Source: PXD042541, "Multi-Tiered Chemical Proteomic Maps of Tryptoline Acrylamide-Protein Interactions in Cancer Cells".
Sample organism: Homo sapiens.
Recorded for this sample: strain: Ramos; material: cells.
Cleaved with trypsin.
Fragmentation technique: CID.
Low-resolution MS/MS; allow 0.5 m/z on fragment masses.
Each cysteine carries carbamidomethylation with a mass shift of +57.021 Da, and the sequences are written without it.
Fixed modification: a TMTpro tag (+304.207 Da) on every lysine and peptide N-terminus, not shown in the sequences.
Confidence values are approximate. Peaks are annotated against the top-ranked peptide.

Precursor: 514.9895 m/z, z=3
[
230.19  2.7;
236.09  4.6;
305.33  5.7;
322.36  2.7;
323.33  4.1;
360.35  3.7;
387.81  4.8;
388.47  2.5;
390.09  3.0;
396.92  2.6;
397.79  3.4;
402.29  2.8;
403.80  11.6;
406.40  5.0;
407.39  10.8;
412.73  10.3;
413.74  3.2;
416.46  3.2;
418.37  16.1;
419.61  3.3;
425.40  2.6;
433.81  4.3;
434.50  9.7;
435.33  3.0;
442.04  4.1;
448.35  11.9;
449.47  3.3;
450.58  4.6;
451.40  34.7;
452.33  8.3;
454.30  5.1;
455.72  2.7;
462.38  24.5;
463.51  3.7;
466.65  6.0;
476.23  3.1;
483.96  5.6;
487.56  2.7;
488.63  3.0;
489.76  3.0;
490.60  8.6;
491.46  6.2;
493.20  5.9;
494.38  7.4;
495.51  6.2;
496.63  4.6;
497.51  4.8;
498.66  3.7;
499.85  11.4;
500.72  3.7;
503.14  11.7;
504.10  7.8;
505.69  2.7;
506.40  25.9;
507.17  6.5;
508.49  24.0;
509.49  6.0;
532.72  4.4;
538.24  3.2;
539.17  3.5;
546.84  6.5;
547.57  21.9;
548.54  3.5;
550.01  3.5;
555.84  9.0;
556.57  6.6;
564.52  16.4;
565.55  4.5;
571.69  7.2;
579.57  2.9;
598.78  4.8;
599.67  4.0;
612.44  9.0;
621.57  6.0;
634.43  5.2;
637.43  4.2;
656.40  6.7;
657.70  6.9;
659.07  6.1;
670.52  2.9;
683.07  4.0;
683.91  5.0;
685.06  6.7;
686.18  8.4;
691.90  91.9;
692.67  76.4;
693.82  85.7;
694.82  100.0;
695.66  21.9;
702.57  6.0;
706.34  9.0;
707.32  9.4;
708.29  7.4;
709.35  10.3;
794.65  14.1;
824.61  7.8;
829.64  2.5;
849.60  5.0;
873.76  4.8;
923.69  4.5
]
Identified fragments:
451.40 → y(1)
564.52 → y(2)
824.61 → y(4)
412.73 → y(4)^2+
555.84 → y(6)^2+
490.60 → b(5)^2+
452.33 → y(1) iso1
565.55 → y(2) iso1
What it could be:
#1 EREFLLK 0.65
#2 EREFLIK 0.20
Mass alone cannot separate the I and L versions.